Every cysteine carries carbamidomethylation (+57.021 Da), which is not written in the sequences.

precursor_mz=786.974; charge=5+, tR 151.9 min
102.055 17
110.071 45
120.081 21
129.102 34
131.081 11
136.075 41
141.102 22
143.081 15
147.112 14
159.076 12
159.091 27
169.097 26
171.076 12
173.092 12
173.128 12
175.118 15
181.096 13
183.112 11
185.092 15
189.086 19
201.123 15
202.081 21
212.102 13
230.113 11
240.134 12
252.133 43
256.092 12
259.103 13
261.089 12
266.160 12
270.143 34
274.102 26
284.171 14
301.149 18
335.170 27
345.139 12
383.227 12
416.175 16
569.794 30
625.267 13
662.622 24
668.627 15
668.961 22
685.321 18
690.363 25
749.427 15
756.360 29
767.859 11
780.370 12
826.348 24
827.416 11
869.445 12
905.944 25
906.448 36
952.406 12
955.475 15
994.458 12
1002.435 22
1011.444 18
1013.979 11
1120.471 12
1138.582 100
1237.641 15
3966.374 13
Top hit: SEKEKEEEMEVDSTPATTVSADSAAAVPTAIAANSEHK 90%
Modifications: none
Molecular formula: C162H264N44O67S
Monoisotopic mass: 3929.8324 Da
Matched intensity: 59%
Bond coverage: 14 of 37
Protein match: 26S proteasome non-ATPase regulatory subunit 1 (Bma-rpn-2, A0A4E9EYH7)
Protein positions: 951-988
Species: Brugia malayi
Measured neutral mass: 3929.834 Da
Residues whose order the peaks leave open: S1-K3, E4-M9, V11-T14, P15-T18, S20-A24, P28-A30, A33-E36
Labelled peaks: 1138.58 y11, 110.07 imm. H, 252.13 internal-TPA-H2O, 906.45 y19^2+ M+1, 129.10 y1-H2O, 270.14 internal-TPA, 569.79 y11^2+, 756.36 y7, 274.10 internal-SAD, 690.36 y14^2+, 905.94 y19^2+, 826.35 b14^2+, 1002.44 b18-H2O^2+, 189.09 a2, 301.15 internal-SAAA, 1011.44 b18^2+, 685.32 y6, 102.06 imm. E, 955.48 y20^2+, 1237.64 y12, 147.11 y1, 284.17 y2, 625.27 b10^2+, 212.10 internal-SAA-H2O, 266.16 y2-H2O, 345.14 internal-ADSA, 383.23 internal-PTAI, 869.45 y8, 1120.47 b9, 952.41 b17-NH3^2+, 173.09 b3^2+, 256.09 internal-SAD-H2O, 230.11 internal-SAA

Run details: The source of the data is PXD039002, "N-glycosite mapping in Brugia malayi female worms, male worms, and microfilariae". Origin (species): Brugia malayi. Peptides were generated by digestion with trypsin. Spectra from Q Exactive.